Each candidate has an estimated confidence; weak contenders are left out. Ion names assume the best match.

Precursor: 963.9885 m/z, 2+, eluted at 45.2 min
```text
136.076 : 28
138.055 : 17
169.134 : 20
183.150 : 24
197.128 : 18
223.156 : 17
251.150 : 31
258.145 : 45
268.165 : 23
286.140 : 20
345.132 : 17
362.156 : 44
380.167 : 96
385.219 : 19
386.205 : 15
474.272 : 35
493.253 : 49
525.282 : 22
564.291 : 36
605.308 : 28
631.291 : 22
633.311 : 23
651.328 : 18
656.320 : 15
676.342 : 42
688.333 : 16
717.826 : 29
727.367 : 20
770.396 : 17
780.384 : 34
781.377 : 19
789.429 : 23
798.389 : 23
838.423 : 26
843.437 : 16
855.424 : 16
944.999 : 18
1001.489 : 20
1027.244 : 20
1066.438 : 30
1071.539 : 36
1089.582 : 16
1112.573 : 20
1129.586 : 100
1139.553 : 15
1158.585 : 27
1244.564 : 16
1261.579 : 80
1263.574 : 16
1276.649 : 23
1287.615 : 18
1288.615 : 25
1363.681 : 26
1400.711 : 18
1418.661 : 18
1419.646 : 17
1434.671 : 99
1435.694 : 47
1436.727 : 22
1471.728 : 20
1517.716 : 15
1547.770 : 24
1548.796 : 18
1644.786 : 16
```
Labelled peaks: 474.272 = y4 | 605.308 = y5 +M | 676.342 = y6 +A | 789.429 = y7 +L | 1129.586 = y10 +PGW | 1276.649 = y11 +F | 1363.681 = y12 +S | 380.167 = b3 +NQH | 493.253 = b4 +L | 564.291 = b5 +A | 651.328 = b6 +S | 798.389 = b7 +F | 727.367 = b13^2+ | 258.145 = y2-17 | 385.219 = y3-18 | 386.205 = y3-17 | 1112.573 = y10-17 | 362.156 = b3-18 | 633.311 = b6-18 | 780.384 = b7-18 | 781.377 = b7-17 | 1435.694 = b13-18 | 770.396 = a7 | 223.156 = int(HL-28) | 251.150 = int(HL) | 525.282 = int(PGWLA) | 656.320 = int(PGWLAM)
Match: NQHLASFPGWLAMAQQK (99%)
Molecular formula: C87H131N25O23S | Theoretical neutral mass: 1925.9570 Da | Explained intensity: 50% | Protein: FYVE and coiled-coil domain-containing protein 1 (FYCO1, Q9BQS8) | Taxon: Homo sapiens

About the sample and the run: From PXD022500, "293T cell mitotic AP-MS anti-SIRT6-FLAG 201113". The origin of the sample is Homo sapiens. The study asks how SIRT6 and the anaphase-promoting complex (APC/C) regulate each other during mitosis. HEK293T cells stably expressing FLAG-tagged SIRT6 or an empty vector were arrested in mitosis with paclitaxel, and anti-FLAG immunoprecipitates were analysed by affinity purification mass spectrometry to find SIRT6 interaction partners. Sample conditions: strain: HEK293T; material: cells; treatment: paclitaxel (mitotic arrest); time: mitosis; medium: DMEM with 10% fetal bovine serum; extract: anti-FLAG immunoprecipitation, in-gel digest. The peptides result from digestion with trypsin. Tandem mass spectra were obtained on Q Exactive HF by means of HCD fragmentation.